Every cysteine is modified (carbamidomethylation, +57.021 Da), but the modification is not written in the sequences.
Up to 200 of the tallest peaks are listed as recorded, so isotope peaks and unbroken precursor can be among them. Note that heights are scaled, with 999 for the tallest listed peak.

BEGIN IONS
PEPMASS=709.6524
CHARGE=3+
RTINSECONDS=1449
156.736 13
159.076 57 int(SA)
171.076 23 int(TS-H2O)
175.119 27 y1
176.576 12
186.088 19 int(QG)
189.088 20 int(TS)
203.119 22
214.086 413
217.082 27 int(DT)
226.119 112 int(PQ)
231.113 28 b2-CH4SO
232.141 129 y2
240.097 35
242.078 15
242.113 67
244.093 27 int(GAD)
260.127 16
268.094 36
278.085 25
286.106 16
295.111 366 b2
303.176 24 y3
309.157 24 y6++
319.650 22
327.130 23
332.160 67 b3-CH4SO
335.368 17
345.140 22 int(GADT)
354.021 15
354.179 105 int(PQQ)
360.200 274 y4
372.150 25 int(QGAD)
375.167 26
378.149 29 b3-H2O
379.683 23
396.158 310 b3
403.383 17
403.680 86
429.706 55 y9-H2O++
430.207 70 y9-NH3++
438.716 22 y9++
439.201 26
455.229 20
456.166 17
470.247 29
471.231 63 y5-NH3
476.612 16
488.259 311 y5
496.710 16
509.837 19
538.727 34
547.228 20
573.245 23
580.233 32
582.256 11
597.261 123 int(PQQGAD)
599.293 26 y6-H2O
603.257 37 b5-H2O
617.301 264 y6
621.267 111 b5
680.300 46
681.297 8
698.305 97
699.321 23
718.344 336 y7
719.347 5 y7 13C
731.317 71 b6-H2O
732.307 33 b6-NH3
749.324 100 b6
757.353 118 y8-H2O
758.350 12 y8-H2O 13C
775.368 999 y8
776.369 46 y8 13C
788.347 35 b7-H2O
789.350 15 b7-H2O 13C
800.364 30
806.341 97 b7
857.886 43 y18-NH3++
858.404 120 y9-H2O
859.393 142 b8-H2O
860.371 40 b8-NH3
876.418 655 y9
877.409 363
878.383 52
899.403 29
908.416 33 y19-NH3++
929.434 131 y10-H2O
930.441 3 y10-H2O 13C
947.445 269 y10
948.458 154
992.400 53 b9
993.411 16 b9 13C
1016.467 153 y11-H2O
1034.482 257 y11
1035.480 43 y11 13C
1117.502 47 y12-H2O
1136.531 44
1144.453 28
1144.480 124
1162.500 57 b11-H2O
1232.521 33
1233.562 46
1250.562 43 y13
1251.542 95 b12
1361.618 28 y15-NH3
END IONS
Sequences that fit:
#1 FM[+15.9949]TPQQGADTSATGTEQGAGR (confidence 99%)
Formula: C85H135N27O35S
Calculated mass: 2125.9335 Da
Mass error: +0.9 ppm
Backbone bonds with an ion: 18 of 20
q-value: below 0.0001
Source protein: Importin N-terminal domain-containing protein (SMACR_03497, A0A8S8ZF36)
Neutral mass: 2125.935 Da

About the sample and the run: Derived from Sordaria macrospora. Digestion of the proteins employed trypsin.